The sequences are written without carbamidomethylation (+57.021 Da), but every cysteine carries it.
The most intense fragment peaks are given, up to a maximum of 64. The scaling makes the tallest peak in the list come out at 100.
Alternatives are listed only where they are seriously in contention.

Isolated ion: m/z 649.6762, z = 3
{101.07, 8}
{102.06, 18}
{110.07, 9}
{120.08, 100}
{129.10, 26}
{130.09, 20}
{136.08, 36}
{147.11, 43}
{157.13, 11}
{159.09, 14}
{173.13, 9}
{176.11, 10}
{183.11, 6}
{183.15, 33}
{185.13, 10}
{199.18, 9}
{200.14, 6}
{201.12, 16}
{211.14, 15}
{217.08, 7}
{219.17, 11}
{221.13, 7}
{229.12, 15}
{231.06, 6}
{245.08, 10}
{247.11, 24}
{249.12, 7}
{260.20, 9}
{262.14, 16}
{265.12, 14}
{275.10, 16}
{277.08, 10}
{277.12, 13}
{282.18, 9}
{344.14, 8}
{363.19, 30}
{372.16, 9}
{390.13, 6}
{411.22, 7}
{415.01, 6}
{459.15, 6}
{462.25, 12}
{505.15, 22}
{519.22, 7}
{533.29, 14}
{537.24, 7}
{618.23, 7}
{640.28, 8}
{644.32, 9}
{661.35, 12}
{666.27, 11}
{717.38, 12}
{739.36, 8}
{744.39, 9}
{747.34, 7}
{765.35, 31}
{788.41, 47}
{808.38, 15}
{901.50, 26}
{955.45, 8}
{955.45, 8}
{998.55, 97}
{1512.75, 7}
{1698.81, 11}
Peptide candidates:
* EM(ox)IFEVLAPLAENDVIK, very strong
Theoretical neutral mass: 1946.0071 Da; Precursor error: -0.2 ppm; Share of listed intensity explained: 59%; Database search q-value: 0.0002; Protein: Rap1 GTPase-GDP dissociation stimulator 1 isoform X1 (rap1gds1, A0AC58G1P4); Taxon: Danio rerio; Observed mass: 1946.007 Da
Peak annotations:
{101.07, 8} "?"
{102.06, 18} "a1+"
{110.07, 9} "?"
{120.08, 100} "imm. F"
{129.10, 26} "y1-H2O+"
{130.09, 20} "y1-NH3+"
{136.08, 36} "?"
{147.11, 43} "y1+"
{157.13, 11} "LA-CO internal"
{159.09, 14} "?"
{173.13, 9} "?"
{176.11, 10} "?"
{183.11, 6} "?"
{183.15, 33} "PL-CO internal"
{185.13, 10} "LA internal"
{199.18, 9} "?"
{200.14, 6} "?"
{201.12, 16} "EV-CO internal"
{211.14, 15} "PL internal"
{217.08, 7} "?"
{219.17, 11} "?"
{221.13, 7} "?"
{229.12, 15} "EV internal"
{231.06, 6} "?"
{245.08, 10} "?"
{247.11, 24} "?"
{249.12, 7} "FE-CO internal"
{260.20, 9} "y2+"
{262.14, 16} "?"
{265.12, 14} "?"
{275.10, 16} "?"
{277.08, 10} "b2+"
{277.12, 13} "FE internal"
{282.18, 9} "LAP internal"
{344.14, 8} "?"
{363.19, 30} "?"
{372.16, 9} "b3-H2O+"
{390.13, 6} "?"
{411.22, 7} "PLAE internal"
{415.01, 6} "?"
{459.15, 6} "?"
{462.25, 12} "?"
{505.15, 22} "?"
{519.22, 7} "b4-H2O+"
{533.29, 14} "?"
{537.24, 7} "b4+"
{618.23, 7} "?"
{640.28, 8} "?"
{644.32, 9} "?"
{661.35, 12} "?"
{666.27, 11} "b5+"
{717.38, 12} "y6+"
{739.36, 8} "?"
{744.39, 9} "?"
{747.34, 7} "b6-H2O+"
{765.35, 31} "b6+"
{788.41, 47} "y7+"
{808.38, 15} "?"
{901.50, 26} "y8+"
{955.45, 8} "?"
{955.45, 8} "?"
{998.55, 97} "y9+"
{1512.75, 7} "?"
{1698.81, 11} "?"

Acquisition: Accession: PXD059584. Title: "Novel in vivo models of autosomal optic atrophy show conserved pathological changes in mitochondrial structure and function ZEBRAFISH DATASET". Source organism: Danio rerio. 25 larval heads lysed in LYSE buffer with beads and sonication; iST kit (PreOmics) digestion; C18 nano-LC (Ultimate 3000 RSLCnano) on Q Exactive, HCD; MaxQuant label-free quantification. Conditions of this sample: material: larval heads. Proteins were proteolysed with trypsin. Spectra from Q Exactive. Charge deconvolution was applied to those fragments whose charge was readable.